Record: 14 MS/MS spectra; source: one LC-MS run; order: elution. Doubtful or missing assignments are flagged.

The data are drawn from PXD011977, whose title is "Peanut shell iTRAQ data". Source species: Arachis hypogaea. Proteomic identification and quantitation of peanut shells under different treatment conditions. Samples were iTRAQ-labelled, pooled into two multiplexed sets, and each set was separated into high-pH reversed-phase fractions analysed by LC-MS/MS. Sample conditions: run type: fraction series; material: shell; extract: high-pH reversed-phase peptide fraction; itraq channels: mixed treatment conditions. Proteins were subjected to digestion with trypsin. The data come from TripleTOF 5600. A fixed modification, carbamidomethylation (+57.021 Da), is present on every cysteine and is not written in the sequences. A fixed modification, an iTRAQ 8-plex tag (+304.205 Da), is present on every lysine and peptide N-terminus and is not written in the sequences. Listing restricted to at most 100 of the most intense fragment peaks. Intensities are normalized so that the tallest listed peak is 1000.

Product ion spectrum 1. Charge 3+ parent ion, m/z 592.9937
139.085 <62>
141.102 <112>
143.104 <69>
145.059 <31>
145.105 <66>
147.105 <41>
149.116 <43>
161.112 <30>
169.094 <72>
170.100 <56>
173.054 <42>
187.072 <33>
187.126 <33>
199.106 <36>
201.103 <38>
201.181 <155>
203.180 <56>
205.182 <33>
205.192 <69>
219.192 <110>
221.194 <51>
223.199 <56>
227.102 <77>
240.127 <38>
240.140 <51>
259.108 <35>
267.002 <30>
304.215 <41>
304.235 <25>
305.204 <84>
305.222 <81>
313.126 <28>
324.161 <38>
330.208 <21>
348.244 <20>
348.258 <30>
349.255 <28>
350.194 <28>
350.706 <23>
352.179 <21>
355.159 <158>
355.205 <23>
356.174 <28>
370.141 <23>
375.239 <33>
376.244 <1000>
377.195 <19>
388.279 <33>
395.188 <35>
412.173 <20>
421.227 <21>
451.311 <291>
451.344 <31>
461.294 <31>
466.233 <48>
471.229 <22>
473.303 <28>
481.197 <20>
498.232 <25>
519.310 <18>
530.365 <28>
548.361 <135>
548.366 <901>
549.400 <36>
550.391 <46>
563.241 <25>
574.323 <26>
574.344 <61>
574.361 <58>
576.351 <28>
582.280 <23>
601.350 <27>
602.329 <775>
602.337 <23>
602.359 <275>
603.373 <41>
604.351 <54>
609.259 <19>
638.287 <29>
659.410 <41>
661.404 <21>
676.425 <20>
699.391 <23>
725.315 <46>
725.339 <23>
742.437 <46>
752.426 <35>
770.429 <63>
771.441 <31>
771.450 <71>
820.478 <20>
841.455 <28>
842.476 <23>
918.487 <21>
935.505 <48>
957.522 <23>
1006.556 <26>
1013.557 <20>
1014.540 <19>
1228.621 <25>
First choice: APEPAADGSQPK picked at isotope +1 (confidence 99%)
Calculated mass: 1774.9675 Da; Stretches of unproven order: G8-S9
Labelled peaks:
- y1, 451.311
- y2, 548.366
- y3, 676.425
- y5, 820.478
- y6, 935.505
- y7, 1006.556
- b1, 376.244
- b2, 473.303
- b3, 602.337
- b4, 699.391
- b5, 770.429
- b6, 841.455
- b10, 1228.621
- y3-NH3, 659.410
- y3-NH3^2+, 330.208
- y6-NH3, 918.487
- b5-H2O, 752.426
- a1, 348.258
- a3, 574.344
- a5, 742.437
- internal PAAD, 355.159
- internal PEPA, 395.188

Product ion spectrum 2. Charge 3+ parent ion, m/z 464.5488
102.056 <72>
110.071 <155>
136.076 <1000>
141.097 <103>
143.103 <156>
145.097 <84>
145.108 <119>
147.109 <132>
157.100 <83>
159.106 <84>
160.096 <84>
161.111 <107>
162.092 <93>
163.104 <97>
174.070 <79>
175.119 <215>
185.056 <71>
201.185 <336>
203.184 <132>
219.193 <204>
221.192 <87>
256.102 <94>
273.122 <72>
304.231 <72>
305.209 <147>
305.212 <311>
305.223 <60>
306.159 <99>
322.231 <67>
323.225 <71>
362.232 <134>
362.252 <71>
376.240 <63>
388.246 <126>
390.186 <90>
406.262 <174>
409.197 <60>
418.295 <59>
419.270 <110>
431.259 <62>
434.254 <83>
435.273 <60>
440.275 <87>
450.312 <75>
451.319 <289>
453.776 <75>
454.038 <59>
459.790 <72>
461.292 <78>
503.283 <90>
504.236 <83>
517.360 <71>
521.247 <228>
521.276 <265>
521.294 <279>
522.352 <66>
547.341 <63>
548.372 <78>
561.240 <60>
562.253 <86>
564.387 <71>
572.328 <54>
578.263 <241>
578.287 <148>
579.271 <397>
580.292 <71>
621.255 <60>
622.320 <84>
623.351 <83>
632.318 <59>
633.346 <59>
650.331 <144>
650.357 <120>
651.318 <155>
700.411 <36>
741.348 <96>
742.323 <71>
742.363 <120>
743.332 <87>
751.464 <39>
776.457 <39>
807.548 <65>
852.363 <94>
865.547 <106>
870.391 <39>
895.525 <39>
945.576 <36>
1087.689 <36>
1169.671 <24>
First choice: TDEYGNTMR picked at isotope +1 (confidence 98%)
Calculated mass: 1389.6501 Da; Stretches of unproven order: N6-T7
Labelled peaks:
- y1, 175.119
- y2, 306.159
- y4, 521.247
- y5, 578.263
- y6, 741.348
- y7, 870.391
- b1, 406.262
- b2, 521.294
- b3, 650.331
- y3-NH3, 390.186
- y5-NH3, 561.240
- y7-H2O, 852.363
- b2-H2O, 503.283
- b3-H2O, 632.318
- internal GNT, 273.122
- immonium E, 102.056
- immonium Y, 136.076
- tag ion, 305.212
- y5 iso1, 579.271

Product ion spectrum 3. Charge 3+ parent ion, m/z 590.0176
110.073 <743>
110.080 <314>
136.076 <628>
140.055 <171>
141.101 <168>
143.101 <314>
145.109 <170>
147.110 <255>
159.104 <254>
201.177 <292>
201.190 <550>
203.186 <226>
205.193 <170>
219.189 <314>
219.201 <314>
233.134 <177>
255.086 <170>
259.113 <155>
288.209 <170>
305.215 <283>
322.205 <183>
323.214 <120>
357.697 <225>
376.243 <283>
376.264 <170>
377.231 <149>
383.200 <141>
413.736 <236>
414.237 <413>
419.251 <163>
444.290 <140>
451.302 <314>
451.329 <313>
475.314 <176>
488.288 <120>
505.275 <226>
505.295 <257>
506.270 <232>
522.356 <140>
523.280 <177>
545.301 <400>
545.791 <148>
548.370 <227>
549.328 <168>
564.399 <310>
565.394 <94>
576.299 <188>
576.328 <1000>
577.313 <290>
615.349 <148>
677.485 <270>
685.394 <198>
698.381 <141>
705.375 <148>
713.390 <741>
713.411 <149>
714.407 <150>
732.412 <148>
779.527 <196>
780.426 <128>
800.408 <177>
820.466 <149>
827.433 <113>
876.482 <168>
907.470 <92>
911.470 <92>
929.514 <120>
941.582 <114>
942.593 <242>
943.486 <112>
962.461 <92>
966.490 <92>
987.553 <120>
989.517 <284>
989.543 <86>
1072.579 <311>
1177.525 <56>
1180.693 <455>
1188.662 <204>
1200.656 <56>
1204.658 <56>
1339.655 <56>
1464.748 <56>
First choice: AEAHLYTIIK picked at isotope +1 (confidence 99%)
Calculated mass: 1766.0552 Da; Stretches of unproven order: I9-K10
Labelled peaks:
- y2, 564.399
- y3, 677.485
- y5, 941.582
- b1, 376.243
- b2, 505.295
- b3, 576.328
- b4, 713.390
- b5^2+, 413.736
- b6, 989.543
- b7^2+, 545.791
- b7-H2O, 1072.579
- a4, 685.394
- immonium H, 110.073
- immonium Y, 136.076
- b5^2+ iso1, 414.237
- y5 iso1, 942.593

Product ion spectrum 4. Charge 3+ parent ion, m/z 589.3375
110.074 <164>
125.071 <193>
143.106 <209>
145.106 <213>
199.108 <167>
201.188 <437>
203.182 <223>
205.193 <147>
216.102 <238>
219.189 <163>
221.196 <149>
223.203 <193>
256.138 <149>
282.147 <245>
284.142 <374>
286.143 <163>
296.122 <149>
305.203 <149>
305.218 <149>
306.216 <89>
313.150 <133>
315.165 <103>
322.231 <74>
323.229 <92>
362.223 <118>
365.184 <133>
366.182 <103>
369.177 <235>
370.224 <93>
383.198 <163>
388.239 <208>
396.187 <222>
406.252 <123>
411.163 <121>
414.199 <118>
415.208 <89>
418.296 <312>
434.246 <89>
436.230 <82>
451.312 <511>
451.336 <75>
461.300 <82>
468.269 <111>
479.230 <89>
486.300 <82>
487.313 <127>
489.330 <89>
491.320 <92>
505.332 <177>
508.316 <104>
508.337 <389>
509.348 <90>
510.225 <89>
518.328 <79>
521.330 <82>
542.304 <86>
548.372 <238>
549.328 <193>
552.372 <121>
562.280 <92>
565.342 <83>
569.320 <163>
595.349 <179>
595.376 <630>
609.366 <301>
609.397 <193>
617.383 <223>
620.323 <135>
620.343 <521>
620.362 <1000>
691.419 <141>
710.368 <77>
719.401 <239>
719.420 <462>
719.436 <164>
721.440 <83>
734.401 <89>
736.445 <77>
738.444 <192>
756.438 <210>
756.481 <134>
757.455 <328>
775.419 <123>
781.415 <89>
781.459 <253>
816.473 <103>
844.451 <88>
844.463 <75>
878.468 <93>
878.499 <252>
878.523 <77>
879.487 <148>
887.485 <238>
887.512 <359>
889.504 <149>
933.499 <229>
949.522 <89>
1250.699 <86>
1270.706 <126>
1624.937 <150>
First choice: TVDVPAPWSGK picked at isotope +1 (confidence 99%)
Calculated mass: 1764.0031 Da; Stretches of unproven order: T1-V2
Labelled peaks:
- y1, 451.312
- y2, 508.337
- y3, 595.376
- y4, 781.459
- y5, 878.499
- b2, 505.332
- b3, 620.362
- b4, 719.420
- b5, 816.473
- b6, 887.512
- y2-NH3, 491.320
- b2-H2O, 487.313

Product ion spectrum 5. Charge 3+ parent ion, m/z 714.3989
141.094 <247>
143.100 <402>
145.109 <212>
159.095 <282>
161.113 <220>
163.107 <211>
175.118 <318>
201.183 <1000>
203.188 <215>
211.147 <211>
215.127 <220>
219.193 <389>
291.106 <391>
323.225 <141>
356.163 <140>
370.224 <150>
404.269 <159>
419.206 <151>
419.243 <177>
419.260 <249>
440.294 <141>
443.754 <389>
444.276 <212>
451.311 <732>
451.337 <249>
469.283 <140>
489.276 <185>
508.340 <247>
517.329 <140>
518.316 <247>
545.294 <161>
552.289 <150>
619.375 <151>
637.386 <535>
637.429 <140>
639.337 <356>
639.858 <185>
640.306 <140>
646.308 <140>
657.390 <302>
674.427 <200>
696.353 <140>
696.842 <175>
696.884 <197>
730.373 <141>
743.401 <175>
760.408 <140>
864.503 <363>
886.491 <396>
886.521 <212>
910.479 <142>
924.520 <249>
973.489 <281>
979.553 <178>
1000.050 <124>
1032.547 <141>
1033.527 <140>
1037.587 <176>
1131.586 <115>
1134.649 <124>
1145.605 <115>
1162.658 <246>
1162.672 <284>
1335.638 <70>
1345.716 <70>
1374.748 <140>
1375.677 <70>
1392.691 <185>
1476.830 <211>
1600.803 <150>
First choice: NVRPDYLN(+0.98)NIWK (confidence 99%)
Calculated mass: 2140.1890 Da; Stretches of unproven order: P4-D5, Y6-L7
Labelled peaks:
- y1, 451.311
- y2, 637.386
- y4, 864.503
- y5, 979.553
- b1, 419.260
- b2, 518.316
- b3, 674.427
- b5, 886.491
- b5^2+, 443.754
- b7, 1162.658
- b8^2+, 639.337
- b9^2+, 696.353
- b3-NH3, 657.390
- b6-NH3, 1032.547
- b7-NH3, 1145.605
- a7, 1134.649
- immonium W, 159.095

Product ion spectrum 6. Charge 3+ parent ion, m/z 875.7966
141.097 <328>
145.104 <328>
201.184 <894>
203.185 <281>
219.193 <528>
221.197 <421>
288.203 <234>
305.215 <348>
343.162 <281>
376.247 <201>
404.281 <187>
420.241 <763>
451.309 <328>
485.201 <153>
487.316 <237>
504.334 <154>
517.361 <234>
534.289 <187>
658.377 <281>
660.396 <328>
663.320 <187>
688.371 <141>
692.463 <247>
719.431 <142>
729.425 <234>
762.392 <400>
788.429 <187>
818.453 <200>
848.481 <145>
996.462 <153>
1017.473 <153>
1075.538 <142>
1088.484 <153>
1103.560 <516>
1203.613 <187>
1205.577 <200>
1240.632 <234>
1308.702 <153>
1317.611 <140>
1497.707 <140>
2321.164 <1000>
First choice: N(+0.98)NEVLAEEISERDEGALK (confidence 80%)
Labelled peaks:
- y4, 692.463
- y9, 1308.702
- y17^2+, 1103.560
- b1, 420.241
- b2, 534.289
- b3, 663.320
- b4, 762.392
- b7, 1075.538
- internal NEV, 343.162

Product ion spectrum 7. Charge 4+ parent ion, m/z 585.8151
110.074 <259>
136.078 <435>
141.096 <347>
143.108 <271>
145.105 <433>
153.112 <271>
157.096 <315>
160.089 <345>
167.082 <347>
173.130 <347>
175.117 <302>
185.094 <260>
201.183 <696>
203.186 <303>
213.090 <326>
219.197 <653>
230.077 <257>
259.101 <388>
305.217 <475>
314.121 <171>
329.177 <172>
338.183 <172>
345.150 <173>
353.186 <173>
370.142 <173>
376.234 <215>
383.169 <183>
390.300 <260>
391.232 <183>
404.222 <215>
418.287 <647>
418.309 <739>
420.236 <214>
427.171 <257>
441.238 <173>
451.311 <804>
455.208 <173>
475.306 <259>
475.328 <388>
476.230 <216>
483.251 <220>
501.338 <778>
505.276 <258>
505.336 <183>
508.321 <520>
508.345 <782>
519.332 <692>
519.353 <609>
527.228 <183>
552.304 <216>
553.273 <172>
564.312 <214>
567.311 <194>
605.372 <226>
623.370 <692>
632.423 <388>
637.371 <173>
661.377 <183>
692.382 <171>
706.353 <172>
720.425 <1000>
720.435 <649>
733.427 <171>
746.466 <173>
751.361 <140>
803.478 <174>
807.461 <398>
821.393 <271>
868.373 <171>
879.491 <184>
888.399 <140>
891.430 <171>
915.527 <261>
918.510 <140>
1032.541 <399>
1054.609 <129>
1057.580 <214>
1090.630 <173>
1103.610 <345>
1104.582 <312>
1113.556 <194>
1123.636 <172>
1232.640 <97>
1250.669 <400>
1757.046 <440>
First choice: LTLGGGN(+0.98)NAFPSVSPDGK (confidence 80%); LTLGGGNN(+0.98)AFPSVSPDGK (confidence 15%)
Localization is not certain.
Labelled peaks (top candidate):
- y1, 451.311
- y2, 508.345
- y3, 623.370
- y4, 720.425
- y5, 807.461
- y5^2+, 404.222
- b2, 519.353
- b3, 632.423
- b5, 746.466
- b6, 803.478
- b7, 918.510
- b9, 1103.610
- b10, 1250.669
- b2-H2O, 501.338
- b10-H2O, 1232.640
- a1, 390.300
- internal GGN(+0.98), 230.077

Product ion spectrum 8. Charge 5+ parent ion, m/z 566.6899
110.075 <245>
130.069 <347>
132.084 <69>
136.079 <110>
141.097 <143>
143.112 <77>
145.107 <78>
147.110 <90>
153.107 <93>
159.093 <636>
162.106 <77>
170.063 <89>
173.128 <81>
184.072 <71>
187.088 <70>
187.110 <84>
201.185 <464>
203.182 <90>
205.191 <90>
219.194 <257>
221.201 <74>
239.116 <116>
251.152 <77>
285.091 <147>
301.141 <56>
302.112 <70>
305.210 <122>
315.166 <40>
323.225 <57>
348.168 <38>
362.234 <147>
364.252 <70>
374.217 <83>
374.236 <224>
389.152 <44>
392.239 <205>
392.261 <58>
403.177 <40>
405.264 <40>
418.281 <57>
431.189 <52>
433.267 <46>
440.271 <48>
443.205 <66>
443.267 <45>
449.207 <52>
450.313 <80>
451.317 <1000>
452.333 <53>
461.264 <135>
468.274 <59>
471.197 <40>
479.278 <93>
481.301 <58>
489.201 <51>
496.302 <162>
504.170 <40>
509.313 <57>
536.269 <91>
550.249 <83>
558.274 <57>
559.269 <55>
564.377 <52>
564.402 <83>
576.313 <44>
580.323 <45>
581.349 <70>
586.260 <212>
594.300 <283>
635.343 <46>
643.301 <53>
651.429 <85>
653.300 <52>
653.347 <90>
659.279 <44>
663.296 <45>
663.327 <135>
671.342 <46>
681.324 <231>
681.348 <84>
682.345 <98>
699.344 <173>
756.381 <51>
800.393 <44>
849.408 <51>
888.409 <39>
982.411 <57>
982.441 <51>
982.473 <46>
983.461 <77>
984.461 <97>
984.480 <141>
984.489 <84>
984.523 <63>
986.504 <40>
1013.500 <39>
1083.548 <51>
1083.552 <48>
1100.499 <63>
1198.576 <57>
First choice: SSN(+0.98)SWDPSYTHIGIDVNSIK (confidence 90%)
Calculated mass: 2828.4442 Da; Stretches of unproven order: W5-D6, P7-D15, V16-N17
Labelled peaks:
- y1, 451.317
- y2, 564.402
- y3, 651.429
- b1, 392.239
- b2, 479.278
- b3, 594.300
- b4, 681.324
- b6, 982.441
- b15^2+, 983.461
- y4-H2O^2+, 374.236
- b2-H2O, 461.264
- b4-H2O, 663.327
- b5-H2O, 849.408
- a1, 364.252
- internal NSI, 315.166
- internal N(+0.98)SWD, 504.170
- internal PSYTH, 586.260
- internal PSYTHI, 699.344
- immonium Y, 136.079
- immonium W, 159.093
- tag ion, 305.210

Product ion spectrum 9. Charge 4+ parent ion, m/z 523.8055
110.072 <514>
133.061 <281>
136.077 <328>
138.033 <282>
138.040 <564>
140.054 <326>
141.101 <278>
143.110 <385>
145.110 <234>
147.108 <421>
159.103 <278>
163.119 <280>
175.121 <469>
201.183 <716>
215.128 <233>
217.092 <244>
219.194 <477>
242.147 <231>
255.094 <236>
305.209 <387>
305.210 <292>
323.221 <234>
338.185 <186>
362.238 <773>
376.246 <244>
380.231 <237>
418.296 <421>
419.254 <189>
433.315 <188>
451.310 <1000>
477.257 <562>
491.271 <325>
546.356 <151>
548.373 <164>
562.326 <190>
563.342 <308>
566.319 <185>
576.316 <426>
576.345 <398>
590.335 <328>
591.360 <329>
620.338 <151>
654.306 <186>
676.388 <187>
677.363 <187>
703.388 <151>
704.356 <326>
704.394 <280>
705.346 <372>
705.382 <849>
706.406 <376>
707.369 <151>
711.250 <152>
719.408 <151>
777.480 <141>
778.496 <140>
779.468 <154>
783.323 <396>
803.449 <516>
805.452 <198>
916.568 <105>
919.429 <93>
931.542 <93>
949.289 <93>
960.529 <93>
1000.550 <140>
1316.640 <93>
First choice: GDINVLLLGDPGTAK picked at isotope +1 (confidence 99%)
Calculated mass: 2090.2197 Da; Stretches of unproven order: L6-D10, P11-A14
Labelled peaks:
- y1, 451.310
- y5, 777.480
- b1, 362.238
- b2, 477.257
- b3, 590.335
- b4, 704.394
- b5, 803.449
- y5-H2O^2+, 380.231
- a4, 676.388
- tag ion, 305.210

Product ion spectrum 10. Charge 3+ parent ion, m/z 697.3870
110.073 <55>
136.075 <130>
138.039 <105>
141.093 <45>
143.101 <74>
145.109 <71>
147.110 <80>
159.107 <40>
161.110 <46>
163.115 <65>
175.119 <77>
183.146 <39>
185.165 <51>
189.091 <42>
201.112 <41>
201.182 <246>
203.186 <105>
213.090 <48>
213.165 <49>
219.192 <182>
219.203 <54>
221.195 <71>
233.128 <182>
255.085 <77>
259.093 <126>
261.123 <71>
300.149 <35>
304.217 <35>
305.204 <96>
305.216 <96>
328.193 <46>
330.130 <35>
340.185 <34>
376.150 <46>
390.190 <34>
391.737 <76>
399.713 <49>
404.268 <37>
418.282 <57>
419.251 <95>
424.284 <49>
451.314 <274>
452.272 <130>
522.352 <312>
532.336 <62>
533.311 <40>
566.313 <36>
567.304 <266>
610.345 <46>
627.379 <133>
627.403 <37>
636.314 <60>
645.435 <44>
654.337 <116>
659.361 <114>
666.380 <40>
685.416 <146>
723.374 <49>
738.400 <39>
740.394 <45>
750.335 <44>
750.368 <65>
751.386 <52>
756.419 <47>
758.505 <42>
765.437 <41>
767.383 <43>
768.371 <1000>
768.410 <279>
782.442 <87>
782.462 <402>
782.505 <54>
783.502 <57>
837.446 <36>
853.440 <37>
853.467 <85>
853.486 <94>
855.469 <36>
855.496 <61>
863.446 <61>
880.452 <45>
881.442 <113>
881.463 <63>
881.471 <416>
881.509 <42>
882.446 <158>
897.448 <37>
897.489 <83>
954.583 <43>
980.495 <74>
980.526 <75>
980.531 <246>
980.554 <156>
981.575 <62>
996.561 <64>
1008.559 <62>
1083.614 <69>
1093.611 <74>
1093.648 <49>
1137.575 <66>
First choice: FDSNIVLVDPYAK picked at isotope +1 (confidence 99%)
Calculated mass: 2088.1717 Da; Stretches of unproven order: none
Labelled peaks:
- y1, 451.314
- y2, 522.352
- y3, 685.416
- y4, 782.462
- y4^2+, 391.737
- y5, 897.489
- y6, 996.561
- b1, 452.272
- b2, 567.304
- b3, 654.337
- b4, 768.371
- b5, 881.471
- b6, 980.531
- b7, 1093.611
- y4-NH3, 765.437
- y5-NH3, 880.452
- b4-H2O, 750.368
- b5-H2O, 863.446
- a1, 424.284
- a5, 853.467
- internal DPY, 376.150
- immonium Y, 136.075
- y5-NH3 iso1, 881.463

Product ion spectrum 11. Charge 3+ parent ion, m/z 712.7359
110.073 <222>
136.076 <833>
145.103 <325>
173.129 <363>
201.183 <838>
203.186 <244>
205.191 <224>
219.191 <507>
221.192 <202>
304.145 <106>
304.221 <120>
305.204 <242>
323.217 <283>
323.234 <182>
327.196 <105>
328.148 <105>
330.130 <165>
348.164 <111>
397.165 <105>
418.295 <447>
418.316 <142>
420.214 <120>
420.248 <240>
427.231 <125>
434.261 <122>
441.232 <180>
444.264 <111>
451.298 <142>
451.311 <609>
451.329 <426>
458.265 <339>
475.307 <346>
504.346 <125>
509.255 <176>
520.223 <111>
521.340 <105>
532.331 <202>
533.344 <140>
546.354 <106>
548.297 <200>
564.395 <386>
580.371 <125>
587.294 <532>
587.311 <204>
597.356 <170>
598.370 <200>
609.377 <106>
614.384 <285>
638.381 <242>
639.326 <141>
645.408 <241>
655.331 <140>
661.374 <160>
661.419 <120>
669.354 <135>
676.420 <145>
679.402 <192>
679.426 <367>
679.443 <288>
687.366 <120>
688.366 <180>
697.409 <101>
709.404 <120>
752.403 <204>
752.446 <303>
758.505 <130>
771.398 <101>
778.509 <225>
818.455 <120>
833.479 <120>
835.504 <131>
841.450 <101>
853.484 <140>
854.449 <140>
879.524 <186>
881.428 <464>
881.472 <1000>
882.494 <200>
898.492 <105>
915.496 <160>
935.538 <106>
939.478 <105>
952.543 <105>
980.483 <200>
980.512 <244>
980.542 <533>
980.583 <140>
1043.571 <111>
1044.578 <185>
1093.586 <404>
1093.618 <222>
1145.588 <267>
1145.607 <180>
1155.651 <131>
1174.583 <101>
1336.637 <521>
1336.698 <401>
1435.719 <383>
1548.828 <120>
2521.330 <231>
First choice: IGYNEVIYTVDLK picked at isotope +1 (confidence 99%)
Calculated mass: 2134.2135 Da; Stretches of unproven order: G2-Y3, N4-E5, Y8-T9
Labelled peaks:
- y1, 451.311
- y2, 564.395
- y3, 679.426
- y4, 778.509
- b1, 418.295
- b3, 638.381
- b5, 881.472
- b6, 980.542
- b7, 1093.618
- y3-H2O, 661.419
- a6, 952.543
- immonium Y, 136.076

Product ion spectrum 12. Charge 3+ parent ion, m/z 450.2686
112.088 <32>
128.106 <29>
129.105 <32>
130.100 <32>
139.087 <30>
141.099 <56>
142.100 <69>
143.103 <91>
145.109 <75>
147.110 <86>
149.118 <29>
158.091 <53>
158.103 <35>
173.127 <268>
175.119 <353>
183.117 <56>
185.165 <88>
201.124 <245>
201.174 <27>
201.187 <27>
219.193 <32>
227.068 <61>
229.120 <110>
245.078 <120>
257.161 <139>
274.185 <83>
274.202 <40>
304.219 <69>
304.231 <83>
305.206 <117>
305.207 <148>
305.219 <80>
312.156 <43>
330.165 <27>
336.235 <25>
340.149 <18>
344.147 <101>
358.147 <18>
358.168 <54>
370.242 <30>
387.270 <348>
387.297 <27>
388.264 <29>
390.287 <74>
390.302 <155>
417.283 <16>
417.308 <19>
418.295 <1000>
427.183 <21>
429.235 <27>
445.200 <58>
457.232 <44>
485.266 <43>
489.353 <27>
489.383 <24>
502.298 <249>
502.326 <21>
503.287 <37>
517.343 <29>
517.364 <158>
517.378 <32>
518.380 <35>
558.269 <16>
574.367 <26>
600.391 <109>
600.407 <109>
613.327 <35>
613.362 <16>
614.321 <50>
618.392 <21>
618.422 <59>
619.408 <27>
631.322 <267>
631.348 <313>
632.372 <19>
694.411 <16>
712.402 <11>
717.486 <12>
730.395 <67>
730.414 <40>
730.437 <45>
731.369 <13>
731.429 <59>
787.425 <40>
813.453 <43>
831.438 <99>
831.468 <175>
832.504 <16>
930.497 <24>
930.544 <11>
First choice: LVTVEDIVR picked at isotope +1 (confidence 99%)
Calculated mass: 1346.8076 Da; Stretches of unproven order: none
Labelled peaks:
- y1, 175.119
- y2, 274.185
- y3, 387.270
- y4, 502.298
- y5, 631.348
- y6, 730.414
- y7, 831.468
- y8, 930.544
- b1, 418.295
- b2, 517.364
- b3, 618.422
- b4, 717.486
- y1-NH3, 158.091
- y2-NH3, 257.161
- y3-NH3, 370.242
- y4-NH3, 485.266
- y5-H2O, 613.327
- y5-NH3, 614.321
- y6-H2O, 712.402
- y7-H2O, 813.453
- b3-H2O, 600.407
- a1, 390.302
- internal VT, 201.124
- internal ED-H2O, 227.068
- internal VE, 229.120
- internal ED, 245.078
- internal TVE-H2O, 312.156
- internal TVE, 330.165
- internal VED, 344.147
- internal VTVE, 429.235
- internal VEDI, 457.232
- immonium R-NH3, 112.088

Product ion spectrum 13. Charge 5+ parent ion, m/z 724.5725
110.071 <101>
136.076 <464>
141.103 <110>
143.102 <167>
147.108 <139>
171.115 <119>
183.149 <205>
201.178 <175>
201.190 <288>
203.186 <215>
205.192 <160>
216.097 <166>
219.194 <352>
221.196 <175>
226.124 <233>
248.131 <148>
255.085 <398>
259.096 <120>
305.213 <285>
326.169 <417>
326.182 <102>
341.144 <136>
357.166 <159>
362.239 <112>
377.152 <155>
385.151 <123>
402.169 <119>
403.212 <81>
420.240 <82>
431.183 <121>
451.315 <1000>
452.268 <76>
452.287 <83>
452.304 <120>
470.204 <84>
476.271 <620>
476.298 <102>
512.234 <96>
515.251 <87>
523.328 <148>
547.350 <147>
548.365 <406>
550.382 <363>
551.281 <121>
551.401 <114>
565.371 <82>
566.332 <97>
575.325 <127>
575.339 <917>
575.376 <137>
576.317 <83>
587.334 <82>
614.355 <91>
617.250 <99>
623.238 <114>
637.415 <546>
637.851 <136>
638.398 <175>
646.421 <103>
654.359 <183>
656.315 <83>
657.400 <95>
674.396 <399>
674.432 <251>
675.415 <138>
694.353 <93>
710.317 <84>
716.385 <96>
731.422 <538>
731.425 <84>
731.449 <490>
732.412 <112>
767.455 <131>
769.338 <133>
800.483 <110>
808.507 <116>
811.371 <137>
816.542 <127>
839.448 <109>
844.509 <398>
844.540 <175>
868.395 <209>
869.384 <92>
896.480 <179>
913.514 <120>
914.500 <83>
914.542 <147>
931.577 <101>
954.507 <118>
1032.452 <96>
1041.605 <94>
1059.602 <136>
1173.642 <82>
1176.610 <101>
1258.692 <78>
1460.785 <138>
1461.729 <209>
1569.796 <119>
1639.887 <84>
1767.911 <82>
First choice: GNVVGLSQNTGEPIDPQMEGIFDNYSVK picked at isotope +2 (confidence 90%)
Calculated mass: 3615.8340 Da; Stretches of unproven order: S7-Q8, T10-E12, P13-I21, F22-D23
Labelled peaks:
- y1, 451.315
- y2, 550.382
- y3, 637.415
- y4, 800.483
- y5, 914.500
- y7, 1176.610
- b1, 362.239
- b2, 476.271
- b3, 575.339
- b4, 674.396
- b5, 731.425
- b6, 844.509
- b8, 1059.602
- b9, 1173.642
- b12, 1460.785
- b8-H2O, 1041.605
- b15-H2O, 1767.911
- a3, 547.350
- internal PID, 326.169
- internal DPQ, 341.144
- internal SQNT, 431.183
- internal PIDPQ, 551.281
- immonium Y, 136.076

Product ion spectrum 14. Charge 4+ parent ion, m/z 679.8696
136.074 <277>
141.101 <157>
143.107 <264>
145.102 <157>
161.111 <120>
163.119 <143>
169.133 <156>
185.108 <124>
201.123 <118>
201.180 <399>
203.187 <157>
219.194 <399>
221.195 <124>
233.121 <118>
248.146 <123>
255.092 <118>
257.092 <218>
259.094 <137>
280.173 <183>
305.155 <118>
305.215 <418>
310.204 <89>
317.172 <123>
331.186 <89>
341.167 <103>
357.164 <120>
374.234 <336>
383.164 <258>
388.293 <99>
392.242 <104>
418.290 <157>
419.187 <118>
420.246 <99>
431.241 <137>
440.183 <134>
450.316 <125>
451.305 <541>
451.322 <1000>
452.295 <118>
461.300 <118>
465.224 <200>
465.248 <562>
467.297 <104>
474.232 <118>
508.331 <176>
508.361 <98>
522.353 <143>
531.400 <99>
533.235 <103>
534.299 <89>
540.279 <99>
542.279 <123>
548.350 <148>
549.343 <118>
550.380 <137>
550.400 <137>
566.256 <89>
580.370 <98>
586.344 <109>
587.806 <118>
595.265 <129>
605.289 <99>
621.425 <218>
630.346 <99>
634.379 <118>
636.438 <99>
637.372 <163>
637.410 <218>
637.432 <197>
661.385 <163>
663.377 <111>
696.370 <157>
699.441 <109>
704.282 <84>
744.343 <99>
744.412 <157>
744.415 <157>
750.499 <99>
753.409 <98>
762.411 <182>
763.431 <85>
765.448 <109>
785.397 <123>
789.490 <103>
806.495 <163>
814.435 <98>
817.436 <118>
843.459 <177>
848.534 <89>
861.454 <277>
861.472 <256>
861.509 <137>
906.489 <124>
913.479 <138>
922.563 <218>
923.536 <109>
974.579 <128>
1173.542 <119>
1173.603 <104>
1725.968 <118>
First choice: CPVTVLQDYSEVVN(+0.98)GISVK (confidence 85%); CPVTVLQDYSEVVNGISVK picked at isotope +1 (confidence 5%)
The 1 Da shift has two readings: isotope or deamidation.
Calculated mass: 2715.4614 Da; Stretches of unproven order: P2-T4, Q7-V13, N14-G15
Labelled peaks (top candidate):
- y1, 451.322
- y2, 550.380
- y3, 637.410
- y4, 750.499
- y6, 922.563
- b1, 465.248
- b4, 762.411
- b5, 861.472
- b6, 974.579
- y3-H2O^2+, 310.204
- b4-H2O, 744.412
- b5-H2O, 843.459
- a2, 534.299
- immonium Y, 136.074